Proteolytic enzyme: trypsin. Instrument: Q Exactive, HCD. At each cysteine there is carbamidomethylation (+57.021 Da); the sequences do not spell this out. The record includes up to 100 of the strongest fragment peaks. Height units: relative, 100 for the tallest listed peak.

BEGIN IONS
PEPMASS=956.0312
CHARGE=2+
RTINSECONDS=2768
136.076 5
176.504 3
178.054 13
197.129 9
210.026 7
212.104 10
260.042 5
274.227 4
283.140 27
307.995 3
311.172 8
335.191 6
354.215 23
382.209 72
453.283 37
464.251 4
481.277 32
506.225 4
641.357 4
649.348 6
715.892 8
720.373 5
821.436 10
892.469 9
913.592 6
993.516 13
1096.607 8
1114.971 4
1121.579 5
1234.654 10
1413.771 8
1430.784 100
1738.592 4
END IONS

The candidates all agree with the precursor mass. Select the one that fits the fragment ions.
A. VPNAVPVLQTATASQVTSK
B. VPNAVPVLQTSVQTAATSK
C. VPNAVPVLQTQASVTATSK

A, peptide VPNAVPVLQTATASQVTSK.

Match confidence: firm
Fragment assignments: y(14) = 1430.784, b(4) = 382.209, a(5) = 453.283, b(5) = 481.277, internal PNA = 283.140, a(4) = 354.215, y(10) = 993.516, y(12) = 1234.654, y(8) = 821.436, internal PN = 212.104, y(9) = 892.469, b(2) = 197.129, y(14)^2 = 715.892, y(14)-NH3 = 1413.771, b(3) = 311.172, y(3) = 335.191, y(6) = 649.348, y(11) = 1121.579, b(5)-NH3 = 464.251